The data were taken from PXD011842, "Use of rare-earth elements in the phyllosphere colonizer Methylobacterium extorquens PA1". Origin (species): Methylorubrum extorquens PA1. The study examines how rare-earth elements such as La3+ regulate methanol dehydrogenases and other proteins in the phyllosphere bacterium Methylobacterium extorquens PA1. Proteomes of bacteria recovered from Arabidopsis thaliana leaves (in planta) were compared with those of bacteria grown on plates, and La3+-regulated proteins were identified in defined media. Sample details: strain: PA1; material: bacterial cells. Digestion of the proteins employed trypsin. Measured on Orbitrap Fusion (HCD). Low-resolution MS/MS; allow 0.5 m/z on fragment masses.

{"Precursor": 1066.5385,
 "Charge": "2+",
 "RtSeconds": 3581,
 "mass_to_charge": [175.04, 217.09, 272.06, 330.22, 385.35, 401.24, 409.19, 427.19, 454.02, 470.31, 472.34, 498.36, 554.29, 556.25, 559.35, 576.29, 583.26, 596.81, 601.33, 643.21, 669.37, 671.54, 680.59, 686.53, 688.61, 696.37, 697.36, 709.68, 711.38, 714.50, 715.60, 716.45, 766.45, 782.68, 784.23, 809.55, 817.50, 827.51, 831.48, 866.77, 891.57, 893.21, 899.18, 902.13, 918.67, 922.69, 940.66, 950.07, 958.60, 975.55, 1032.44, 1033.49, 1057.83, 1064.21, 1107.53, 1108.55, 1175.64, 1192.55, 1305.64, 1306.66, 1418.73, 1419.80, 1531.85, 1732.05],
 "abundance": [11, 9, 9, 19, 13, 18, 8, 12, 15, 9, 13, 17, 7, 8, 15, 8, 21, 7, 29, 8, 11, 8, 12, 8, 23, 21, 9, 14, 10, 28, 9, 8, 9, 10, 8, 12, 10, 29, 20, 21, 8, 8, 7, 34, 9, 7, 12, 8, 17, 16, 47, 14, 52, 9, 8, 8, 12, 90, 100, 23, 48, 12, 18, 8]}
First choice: SEIAAELILC(cam)GGTEEQKQR
Posterior probability: 0.99
Next best: none
Chemical formula: C88H150N26O33S
Monoisotopic mass: 2131.0579 Da
Share of listed intensity explained: 75%
Backbone bonds with an ion: 15 of 18
Observed mass: 2131.062 Da
Order not shown by the fragments: S1-E2, Q16-Q18
Peak annotations: 175.04 is y1, 217.09 is b2, 330.22 is b3, 401.24 is b4, 472.34 is b5, 559.35 is y4, 583.26 is b6-H2O, 596.81 is y10^2, 601.33 is b6, 688.61 is y5, 696.37 is b7-H2O, 697.36 is b7-H2O+i, 714.50 is b7, 715.60 is b7+i, 766.45 is y13^2, 809.55 is b8-H2O, 817.50 is y6, 827.51 is b8, 866.77 is y15^2, 902.13 is y16^2, 918.67 is y7, 922.69 is b9-H2O, 940.66 is b9, 958.60 is y17^2 or y8-NH3, 975.55 is y8, 1032.44 is y9, 1033.49 is y9+i, 1057.83 is precursor-H2O^2, 1175.64 is y10-NH3, 1192.55 is y10, 1305.64 is y11, 1306.66 is y11+i, 1418.73 is y12, 1419.80 is y12+i, 1531.85 is y13, 1732.05 is y15